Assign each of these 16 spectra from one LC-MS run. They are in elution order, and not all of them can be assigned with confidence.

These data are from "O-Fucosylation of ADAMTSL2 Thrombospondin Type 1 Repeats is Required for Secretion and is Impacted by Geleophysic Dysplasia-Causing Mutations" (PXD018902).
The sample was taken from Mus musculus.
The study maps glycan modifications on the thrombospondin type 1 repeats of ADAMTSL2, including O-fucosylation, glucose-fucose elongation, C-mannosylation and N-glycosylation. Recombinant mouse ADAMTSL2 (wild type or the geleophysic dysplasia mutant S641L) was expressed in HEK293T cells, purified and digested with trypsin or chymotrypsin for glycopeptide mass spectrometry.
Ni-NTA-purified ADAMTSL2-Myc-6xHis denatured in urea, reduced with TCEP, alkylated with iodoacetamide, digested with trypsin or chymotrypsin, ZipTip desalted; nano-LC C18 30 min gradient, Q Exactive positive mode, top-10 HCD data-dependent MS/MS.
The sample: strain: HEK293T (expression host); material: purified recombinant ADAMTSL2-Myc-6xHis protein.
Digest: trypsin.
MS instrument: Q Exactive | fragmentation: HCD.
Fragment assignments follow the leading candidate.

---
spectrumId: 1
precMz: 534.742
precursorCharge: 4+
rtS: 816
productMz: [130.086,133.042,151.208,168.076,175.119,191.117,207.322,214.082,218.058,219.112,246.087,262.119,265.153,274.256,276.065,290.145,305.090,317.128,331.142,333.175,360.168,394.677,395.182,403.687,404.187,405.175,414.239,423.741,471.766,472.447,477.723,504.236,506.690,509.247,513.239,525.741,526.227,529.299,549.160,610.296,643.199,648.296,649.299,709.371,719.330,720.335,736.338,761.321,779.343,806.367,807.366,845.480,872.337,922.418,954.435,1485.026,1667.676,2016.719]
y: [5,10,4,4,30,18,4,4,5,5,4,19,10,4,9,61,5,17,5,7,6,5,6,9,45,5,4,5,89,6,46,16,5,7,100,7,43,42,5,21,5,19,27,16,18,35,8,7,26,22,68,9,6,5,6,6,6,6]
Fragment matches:
333.175 → y3
529.299 → y5
265.153 → y5 2+
845.480 → y8
471.766 → y9 2+
218.058 → b1
305.090 → b2
549.160 → b4
130.086 → y1-NH3
414.239 → y4-H2O
133.042 → immonium C(cam)
Candidate peptides:
  [Carbamidomethyl]-C[Carbamidomethyl]SEDEKLC[Carbamidomethyl]DPSTKPVGEK (uncertain)

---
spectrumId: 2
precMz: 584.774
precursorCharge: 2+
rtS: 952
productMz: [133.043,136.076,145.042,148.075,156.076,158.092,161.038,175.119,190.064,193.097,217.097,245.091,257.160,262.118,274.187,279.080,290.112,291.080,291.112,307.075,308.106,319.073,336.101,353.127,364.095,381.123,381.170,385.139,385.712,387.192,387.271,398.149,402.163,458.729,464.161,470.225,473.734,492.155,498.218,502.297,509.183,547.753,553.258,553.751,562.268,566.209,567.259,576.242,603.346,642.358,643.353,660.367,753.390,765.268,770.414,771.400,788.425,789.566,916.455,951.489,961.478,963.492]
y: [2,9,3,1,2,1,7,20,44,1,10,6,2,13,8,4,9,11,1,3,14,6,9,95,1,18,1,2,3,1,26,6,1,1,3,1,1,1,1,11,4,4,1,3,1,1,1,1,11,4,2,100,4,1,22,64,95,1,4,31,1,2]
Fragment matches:
175.119 → y1
274.187 → y2
387.271 → y3
502.297 → y4
603.346 → y5
660.367 → y6
788.425 → y7
951.489 → y8
381.123 → b2
509.183 → b3
158.092 → y1-NH3
257.160 → y2-NH3
642.358 → y6-H2O
770.414 → y7-H2O
771.400 → y7-NH3
385.712 → y7-H2O 2+
492.155 → b3-NH3
190.064 → a1
353.127 → a2
402.163 → internal-QGTD
133.043 → immonium C(cam)
136.076 → immonium Y
Candidate peptides:
  [Carbamidomethyl]-C[Carbamidomethyl]YQGTDIVR (favoured)

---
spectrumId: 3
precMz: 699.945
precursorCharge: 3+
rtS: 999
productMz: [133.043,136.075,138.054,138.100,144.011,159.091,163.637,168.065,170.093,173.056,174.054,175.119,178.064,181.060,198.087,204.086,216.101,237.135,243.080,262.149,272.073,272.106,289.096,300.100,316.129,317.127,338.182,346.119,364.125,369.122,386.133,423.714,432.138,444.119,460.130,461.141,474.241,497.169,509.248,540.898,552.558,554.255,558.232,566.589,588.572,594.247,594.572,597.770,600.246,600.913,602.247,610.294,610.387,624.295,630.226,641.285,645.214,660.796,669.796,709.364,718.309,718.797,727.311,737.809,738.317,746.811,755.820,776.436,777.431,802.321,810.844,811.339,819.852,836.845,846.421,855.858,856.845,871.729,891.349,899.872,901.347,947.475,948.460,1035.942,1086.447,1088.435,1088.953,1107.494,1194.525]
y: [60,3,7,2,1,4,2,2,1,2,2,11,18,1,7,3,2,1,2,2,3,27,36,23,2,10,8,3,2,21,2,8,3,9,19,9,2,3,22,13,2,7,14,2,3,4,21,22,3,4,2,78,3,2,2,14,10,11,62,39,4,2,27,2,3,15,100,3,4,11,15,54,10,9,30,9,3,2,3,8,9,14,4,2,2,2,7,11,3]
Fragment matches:
175.119 → y1
338.182 → y2
509.248 → y4
610.294 → y5
709.364 → y6
846.421 → y7
423.714 → y7 2+
947.475 → y8
474.241 → y8 2+
1107.494 → y9
554.255 → y9 2+
1194.525 → y10
597.770 → y10 2+
641.285 → y11 2+
669.796 → y12 2+
727.311 → y13 2+
755.820 → y14 2+
819.852 → y15 2+
899.872 → y16 2+
600.246 → y16 3+
300.100 → b3
460.130 → b4
645.214 → b6
660.796 → y12-H2O 2+
718.309 → y13-H2O 2+
718.797 → y13-NH3 2+
746.811 → y14-H2O 2+
810.844 → y15-H2O 2+
811.339 → y15-NH3 2+
891.349 → y16-NH3 2+
272.106 → a3
432.138 → a4
173.056 → internal-GD
237.135 → internal-HV
289.096 → internal-C[Carbamidomethyl]Q
317.127 → internal-GVC[Carbamidomethyl]
346.119 → internal-C[Carbamidomethyl]QG
461.141 → internal-C[Carbamidomethyl]QGD
133.043 → immonium C(cam)
136.075 → immonium Y
Candidate peptides:
  C[Pyro-carbamidomethyl]GVC[Carbamidomethyl]QGDGSSC[Carbamidomethyl]THVTGNYR (favoured)

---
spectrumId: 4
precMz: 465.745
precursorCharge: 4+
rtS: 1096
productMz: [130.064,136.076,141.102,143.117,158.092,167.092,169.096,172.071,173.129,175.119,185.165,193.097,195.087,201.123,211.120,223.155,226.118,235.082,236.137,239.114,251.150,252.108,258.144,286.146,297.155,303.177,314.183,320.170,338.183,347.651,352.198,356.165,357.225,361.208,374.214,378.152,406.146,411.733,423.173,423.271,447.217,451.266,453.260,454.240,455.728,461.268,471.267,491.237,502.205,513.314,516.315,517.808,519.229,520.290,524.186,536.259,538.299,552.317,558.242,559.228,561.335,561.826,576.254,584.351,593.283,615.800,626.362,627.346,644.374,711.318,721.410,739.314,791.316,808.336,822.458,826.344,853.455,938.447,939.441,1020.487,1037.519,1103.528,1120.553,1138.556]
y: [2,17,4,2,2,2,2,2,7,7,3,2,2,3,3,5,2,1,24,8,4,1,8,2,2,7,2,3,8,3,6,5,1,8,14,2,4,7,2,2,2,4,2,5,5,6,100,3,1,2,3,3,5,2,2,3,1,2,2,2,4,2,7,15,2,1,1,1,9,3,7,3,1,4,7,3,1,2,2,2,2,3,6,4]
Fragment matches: -
Candidate peptides: none found

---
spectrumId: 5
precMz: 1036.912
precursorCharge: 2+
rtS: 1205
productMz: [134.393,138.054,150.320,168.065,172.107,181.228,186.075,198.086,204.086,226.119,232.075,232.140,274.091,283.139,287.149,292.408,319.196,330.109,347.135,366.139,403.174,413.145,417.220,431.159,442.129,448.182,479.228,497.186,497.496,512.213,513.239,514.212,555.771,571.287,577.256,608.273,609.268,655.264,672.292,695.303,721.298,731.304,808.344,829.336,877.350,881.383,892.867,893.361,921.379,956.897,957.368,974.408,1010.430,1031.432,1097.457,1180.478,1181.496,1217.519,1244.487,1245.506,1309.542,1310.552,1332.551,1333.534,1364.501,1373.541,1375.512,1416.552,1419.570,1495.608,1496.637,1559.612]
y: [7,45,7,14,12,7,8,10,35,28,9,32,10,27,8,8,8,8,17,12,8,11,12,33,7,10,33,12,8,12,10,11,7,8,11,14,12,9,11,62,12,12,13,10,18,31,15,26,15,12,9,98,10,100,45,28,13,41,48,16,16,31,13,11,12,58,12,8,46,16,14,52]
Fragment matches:
319.196 → y3
479.228 → y4
608.273 → y5
695.303 → y6
881.383 → y7
1010.430 → y8
1097.457 → y9
1244.487 → y10
1373.541 → y11
1559.612 → y12
892.867 → y14 2+
921.379 → y15 2+
232.075 → b2
514.212 → b5
829.336 → b7
1309.542 → y11-CH4SO
1495.608 → y12-CH4SO
497.186 → b5-NH3
283.139 → internal-GPQ
893.361 → y14 2+ isotope
Candidate peptides:
  AC[Carbamidomethyl]GPQWEM[Oxidation]SEWSEC[Carbamidomethyl]TAK (secure)
Protein's organism: Mus musculus

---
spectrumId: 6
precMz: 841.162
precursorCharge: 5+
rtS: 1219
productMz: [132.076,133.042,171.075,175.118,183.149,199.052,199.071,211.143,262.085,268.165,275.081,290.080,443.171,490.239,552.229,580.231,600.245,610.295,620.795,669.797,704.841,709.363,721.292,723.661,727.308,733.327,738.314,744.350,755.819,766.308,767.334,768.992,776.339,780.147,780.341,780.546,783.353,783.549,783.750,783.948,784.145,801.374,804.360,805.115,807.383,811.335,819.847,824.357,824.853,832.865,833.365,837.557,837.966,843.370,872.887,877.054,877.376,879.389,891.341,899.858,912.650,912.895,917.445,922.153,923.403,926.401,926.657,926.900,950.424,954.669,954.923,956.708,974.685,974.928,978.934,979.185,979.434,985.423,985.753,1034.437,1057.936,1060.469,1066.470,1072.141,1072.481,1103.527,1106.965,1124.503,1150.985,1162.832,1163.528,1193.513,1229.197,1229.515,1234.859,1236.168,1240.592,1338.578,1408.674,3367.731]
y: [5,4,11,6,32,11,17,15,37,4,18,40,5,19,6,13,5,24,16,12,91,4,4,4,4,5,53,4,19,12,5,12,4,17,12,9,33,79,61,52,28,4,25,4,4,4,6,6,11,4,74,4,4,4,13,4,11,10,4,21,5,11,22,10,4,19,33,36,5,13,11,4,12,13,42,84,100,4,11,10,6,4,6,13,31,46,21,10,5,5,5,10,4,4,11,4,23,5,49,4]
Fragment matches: -
Candidate peptides: not identified

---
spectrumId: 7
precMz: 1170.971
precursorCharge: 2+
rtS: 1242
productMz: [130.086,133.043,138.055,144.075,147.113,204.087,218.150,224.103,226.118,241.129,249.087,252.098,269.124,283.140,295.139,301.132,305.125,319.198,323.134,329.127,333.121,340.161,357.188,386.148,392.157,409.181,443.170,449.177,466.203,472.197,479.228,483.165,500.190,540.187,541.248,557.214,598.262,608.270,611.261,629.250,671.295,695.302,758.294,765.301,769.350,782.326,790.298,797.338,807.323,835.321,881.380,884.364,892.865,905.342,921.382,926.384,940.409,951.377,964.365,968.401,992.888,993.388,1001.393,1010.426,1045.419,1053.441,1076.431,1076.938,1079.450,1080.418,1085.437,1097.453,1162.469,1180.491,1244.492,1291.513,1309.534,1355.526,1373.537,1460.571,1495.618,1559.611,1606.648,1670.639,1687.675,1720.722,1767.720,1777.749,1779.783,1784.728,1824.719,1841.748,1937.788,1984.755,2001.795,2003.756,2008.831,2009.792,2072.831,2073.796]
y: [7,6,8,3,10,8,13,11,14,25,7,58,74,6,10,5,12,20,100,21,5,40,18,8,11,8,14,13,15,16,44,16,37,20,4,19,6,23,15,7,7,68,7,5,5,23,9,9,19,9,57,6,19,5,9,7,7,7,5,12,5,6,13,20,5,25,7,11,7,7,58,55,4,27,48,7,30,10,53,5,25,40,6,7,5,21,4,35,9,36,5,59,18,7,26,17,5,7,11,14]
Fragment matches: -
Candidate peptides: no confident match

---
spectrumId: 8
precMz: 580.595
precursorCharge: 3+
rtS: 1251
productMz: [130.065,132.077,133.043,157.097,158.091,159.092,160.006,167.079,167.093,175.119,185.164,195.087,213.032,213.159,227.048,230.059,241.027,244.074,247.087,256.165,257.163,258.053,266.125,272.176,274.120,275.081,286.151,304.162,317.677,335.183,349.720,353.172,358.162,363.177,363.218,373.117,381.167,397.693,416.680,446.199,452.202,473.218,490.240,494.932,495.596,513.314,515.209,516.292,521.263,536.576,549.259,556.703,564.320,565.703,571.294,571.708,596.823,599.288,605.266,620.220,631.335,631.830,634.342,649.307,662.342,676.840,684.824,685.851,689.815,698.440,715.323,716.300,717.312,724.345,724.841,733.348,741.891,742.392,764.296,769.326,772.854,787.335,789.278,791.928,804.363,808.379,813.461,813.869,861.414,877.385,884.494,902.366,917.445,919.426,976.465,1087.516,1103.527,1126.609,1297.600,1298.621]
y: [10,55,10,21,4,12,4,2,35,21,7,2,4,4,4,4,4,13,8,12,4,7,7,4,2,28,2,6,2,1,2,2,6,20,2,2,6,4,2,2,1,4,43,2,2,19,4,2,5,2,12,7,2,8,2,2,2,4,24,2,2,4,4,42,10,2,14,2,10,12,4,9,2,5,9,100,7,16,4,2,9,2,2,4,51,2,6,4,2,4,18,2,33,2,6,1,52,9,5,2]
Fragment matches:
175.119 → y1
304.162 → y2
490.240 → y3
605.266 → y4
804.363 → y6
917.445 → y7
1103.527 → y8
1297.600 → y9
649.307 → y9 2+
684.824 → y10 2+
733.348 → y11 2+
275.081 → b2
158.091 → y1-NH3
286.151 → y2-H2O
473.218 → y3-NH3
715.323 → y5-H2O
716.300 → y5-NH3
358.162 → y5-H2O 2+
787.335 → y6-NH3
724.345 → y11-H2O 2+
724.841 → y11-NH3 2+
258.053 → b2-NH3
620.220 → b5-NH3
247.087 → a2
266.125 → internal-AH[Carbamidomethyl]
353.172 → internal-H[Carbamidomethyl]W-CO
363.177 → internal-PAH[Carbamidomethyl]
381.167 → internal-H[Carbamidomethyl]W
452.202 → internal-AH[Carbamidomethyl]W
549.259 → internal-PAH[Carbamidomethyl]W
662.342 → internal-PAH[Carbamidomethyl]WL
133.043 → immonium C(cam)
159.092 → immonium W
Candidate peptides:
  NC[Carbamidomethyl]PAH[Carbamidomethyl]WLAQDWER (probable)
Protein's organism: Mus musculus

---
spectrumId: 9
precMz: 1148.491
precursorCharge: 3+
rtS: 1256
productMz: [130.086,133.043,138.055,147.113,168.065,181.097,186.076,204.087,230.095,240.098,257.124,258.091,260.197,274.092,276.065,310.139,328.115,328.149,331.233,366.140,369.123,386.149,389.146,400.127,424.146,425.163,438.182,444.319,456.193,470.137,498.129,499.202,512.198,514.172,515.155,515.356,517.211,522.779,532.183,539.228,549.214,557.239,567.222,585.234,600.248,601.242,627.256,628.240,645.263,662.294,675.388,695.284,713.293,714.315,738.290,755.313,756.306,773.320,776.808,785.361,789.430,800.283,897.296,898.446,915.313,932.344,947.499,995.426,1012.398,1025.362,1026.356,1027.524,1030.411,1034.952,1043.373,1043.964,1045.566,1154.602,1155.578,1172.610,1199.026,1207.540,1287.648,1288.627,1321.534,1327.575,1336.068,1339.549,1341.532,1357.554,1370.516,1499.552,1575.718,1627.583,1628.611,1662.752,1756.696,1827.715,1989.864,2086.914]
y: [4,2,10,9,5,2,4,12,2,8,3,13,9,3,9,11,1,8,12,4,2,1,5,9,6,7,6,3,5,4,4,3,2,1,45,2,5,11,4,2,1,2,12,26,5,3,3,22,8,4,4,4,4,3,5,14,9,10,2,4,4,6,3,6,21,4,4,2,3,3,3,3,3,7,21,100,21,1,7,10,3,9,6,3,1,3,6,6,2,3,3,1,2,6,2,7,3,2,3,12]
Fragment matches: -
Candidate peptides: unknown

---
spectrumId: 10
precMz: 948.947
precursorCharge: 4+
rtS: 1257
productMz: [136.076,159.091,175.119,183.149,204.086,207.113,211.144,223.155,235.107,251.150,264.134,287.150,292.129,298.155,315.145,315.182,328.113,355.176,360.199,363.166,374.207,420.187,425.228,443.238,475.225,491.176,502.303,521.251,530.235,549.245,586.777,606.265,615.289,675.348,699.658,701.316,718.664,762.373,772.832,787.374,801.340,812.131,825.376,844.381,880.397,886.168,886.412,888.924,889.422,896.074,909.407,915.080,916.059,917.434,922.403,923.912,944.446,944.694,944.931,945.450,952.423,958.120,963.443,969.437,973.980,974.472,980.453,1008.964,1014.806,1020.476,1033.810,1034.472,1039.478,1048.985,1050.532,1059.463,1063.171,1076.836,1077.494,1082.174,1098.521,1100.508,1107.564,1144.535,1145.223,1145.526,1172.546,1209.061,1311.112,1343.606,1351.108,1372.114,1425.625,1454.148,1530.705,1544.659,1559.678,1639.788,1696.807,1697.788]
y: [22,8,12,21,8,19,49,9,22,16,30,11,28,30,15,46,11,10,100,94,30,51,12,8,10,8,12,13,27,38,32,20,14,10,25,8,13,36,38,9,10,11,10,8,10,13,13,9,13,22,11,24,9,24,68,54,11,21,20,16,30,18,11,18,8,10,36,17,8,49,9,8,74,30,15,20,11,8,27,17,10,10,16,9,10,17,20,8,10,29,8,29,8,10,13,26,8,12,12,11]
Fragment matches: -
Candidate peptides: unknown

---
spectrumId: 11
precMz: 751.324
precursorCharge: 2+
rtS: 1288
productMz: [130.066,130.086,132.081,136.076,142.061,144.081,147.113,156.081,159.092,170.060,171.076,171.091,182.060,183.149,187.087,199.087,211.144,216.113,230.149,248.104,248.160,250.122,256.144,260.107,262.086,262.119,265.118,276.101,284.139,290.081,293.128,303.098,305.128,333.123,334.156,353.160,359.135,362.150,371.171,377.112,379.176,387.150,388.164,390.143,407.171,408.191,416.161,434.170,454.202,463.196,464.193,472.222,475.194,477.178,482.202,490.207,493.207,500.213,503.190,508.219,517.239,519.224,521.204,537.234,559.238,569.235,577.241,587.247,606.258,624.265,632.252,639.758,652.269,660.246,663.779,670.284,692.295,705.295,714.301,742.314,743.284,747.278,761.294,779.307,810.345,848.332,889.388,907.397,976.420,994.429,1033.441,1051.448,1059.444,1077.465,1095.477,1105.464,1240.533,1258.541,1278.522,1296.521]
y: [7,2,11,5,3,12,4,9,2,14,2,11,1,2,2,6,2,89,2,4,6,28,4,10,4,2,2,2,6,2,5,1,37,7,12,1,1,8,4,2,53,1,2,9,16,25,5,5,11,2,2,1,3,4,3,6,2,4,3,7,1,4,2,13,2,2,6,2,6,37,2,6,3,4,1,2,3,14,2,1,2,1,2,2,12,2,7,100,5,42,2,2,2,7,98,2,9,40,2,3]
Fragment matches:
147.113 → y1
248.160 → y2
408.191 → y3
537.234 → y4
624.265 → y5
810.345 → y6
907.397 → y7
454.202 → y7 2+
994.429 → y8
1095.477 → y9
1258.541 → y10
407.171 → b2
508.219 → b3
130.086 → y1-NH3
230.149 → y2-H2O
519.224 → y4-H2O
606.258 → y5-H2O
889.388 → y7-H2O
976.420 → y8-H2O
1077.465 → y9-H2O
1240.533 → y10-H2O
490.207 → b3-H2O
577.241 → b4-H2O
216.113 → a1
379.176 → a2
742.314 → precursor-H2O 2+
256.144 → internal-PW-CO
262.086 → internal-C[Carbamidomethyl]T
265.118 → internal-YT
284.139 → internal-PW
290.081 → internal-EC[Carbamidomethyl]
353.160 → internal-SPW-H2O
371.171 → internal-SPW
377.112 → internal-SEC[Carbamidomethyl]
472.222 → internal-TSPW
500.213 → internal-PWSE
660.246 → internal-PWSEC[Carbamidomethyl]
761.294 → internal-PWSEC[Carbamidomethyl]T
136.076 → immonium Y
159.092 → immonium W
Candidate peptides:
  [Carbamidomethyl]-WYTSPWSEC[Carbamidomethyl]TK (probable)
Protein's organism: Mus musculus

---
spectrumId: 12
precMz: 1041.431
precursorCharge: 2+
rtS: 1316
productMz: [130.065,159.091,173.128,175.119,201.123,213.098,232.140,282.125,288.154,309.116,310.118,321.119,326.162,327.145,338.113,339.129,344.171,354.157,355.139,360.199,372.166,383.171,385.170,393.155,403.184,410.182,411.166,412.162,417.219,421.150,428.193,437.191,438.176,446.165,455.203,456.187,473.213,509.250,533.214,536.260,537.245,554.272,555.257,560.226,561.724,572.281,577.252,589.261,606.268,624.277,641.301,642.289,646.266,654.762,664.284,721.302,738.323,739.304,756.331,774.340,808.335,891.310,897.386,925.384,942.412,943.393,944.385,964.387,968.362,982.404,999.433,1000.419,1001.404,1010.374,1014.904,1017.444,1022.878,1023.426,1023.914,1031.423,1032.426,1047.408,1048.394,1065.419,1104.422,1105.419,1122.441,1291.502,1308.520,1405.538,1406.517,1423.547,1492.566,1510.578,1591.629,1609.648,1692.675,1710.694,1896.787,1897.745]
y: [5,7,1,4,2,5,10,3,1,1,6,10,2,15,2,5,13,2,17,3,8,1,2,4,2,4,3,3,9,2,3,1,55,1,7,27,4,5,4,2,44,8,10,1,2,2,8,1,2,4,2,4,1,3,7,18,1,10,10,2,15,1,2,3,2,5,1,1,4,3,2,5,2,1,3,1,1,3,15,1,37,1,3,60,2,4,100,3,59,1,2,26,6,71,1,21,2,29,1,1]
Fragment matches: -
Candidate peptides: unknown

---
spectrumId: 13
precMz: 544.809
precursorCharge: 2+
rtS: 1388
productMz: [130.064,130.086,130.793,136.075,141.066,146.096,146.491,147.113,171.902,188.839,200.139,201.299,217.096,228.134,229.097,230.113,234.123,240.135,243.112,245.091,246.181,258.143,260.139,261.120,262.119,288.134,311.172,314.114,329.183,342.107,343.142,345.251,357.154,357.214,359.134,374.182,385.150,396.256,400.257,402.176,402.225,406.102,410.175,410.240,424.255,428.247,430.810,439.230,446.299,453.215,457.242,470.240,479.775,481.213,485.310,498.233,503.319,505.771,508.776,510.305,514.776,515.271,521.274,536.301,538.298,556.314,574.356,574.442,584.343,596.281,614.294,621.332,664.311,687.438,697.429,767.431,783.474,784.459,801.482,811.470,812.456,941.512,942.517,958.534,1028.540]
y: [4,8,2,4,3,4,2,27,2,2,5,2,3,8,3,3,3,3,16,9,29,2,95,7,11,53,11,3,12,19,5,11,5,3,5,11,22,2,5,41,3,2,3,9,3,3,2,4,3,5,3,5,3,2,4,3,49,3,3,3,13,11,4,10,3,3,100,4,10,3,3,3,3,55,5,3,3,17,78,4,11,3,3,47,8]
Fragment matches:
147.113 → y1
246.181 → y2
345.251 → y3
446.299 → y4
503.319 → y5
574.356 → y6
687.438 → y7
801.482 → y8
141.066 → b1
288.134 → b2
402.176 → b3
130.086 → y1-NH3
485.310 → y5-H2O
783.474 → y8-H2O
784.459 → y8-NH3
385.150 → b3-NH3
498.233 → b4-NH3
260.139 → a2
374.182 → a3
536.301 → precursor-NH3 2+
200.139 → internal-NI-CO
228.134 → internal-NI
230.113 → internal-AGT
234.123 → internal-FN-CO
240.135 → internal-GTV-H2O
258.143 → internal-GTV
262.119 → internal-FN
329.183 → internal-AGTV
357.214 → internal-GTVV
Candidate peptides:
  [Delta:H(2)C(2)]-NFNIAGTVVK (favoured)

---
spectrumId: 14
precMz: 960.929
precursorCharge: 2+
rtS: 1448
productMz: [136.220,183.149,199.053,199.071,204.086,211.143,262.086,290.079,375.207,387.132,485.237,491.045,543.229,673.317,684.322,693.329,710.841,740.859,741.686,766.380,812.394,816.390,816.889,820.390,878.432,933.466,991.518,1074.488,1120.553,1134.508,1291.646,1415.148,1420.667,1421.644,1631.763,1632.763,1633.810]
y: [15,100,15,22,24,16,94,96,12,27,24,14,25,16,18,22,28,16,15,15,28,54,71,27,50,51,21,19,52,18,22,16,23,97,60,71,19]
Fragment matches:
485.237 → y4
673.317 → y6
820.390 → y7
933.466 → y8
1421.644 → y13
1631.763 → y15
816.390 → y15 2+
290.079 → b2
387.132 → b3
262.086 → a2
183.149 → internal-PI-CO
211.143 → internal-PI
816.889 → y15 2+ isotope
1632.763 → y15 isotope
Candidate peptides:
  C[Carbamidomethyl]EPIGC[Carbamidomethyl]DGVLFSTHTLD (probable)
Protein's organism: Mus musculus

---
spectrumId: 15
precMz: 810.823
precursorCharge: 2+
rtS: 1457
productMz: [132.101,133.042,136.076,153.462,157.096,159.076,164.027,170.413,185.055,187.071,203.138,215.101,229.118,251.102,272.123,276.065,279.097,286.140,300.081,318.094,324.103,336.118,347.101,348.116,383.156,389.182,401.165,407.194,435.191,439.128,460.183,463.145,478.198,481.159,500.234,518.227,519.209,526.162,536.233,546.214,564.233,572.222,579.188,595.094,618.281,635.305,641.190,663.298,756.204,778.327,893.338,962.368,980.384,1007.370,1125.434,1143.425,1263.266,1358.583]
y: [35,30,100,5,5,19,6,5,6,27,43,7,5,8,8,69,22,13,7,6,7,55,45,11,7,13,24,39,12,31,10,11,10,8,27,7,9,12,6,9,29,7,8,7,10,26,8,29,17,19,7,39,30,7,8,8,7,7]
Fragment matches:
132.101 → y1
203.138 → y2
478.198 → y4
279.097 → b2
336.118 → b3
435.191 → b4
564.233 → b5
663.298 → b6
778.327 → b7
893.338 → b8
980.384 → b9
1143.425 → b10
460.183 → y4-H2O
546.214 → b5-H2O
962.368 → b9-H2O
1125.434 → b10-H2O
251.102 → a2
407.194 → a4
536.233 → a5
635.305 → a6
157.096 → internal-GV
159.076 → internal-DA-CO
187.071 → internal-DA
215.101 → internal-VD
229.118 → internal-VE
272.123 → internal-DGV
276.065 → internal-C[Carbamidomethyl]D
286.140 → internal-GVE
300.081 → internal-DDS-H2O
318.094 → internal-DDS
324.103 → internal-YC[Carbamidomethyl]
347.101 → internal-C[Carbamidomethyl]DA
401.165 → internal-DGVE
439.128 → internal-YC[Carbamidomethyl]D
481.159 → internal-DDSY
526.162 → internal-DSYC[Carbamidomethyl]
133.042 → immonium C(cam)
136.076 → immonium Y
Candidate peptides:
  YDGVEVDDSYC[Carbamidomethyl]DAL (secure)
Protein's organism: Mus musculus

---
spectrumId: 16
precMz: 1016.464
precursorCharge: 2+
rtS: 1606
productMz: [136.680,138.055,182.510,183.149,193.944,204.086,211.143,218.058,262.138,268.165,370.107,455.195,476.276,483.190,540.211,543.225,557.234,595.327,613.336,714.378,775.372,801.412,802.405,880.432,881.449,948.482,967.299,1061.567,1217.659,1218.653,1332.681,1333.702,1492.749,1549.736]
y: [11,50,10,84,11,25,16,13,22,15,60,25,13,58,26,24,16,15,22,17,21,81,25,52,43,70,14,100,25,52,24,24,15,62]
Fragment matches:
262.138 → y2
476.276 → y4
613.336 → y5
714.378 → y6
801.412 → y7
948.482 → y8
1061.567 → y9
1217.659 → y11
1332.681 → y12
1549.736 → y14
775.372 → y14 2+
880.432 → y16 2+
370.107 → b3
483.190 → b4
540.211 → b5
595.327 → y5-H2O
455.195 → a4
183.149 → internal-PI-CO
211.143 → internal-PI
268.165 → internal-PIG
543.225 → internal-PIGC[Carbamidomethyl]D
Candidate peptides:
  C[Pyro-carbamidomethyl]EPIGC[Carbamidomethyl]DGVLFSTHTLDK (favoured)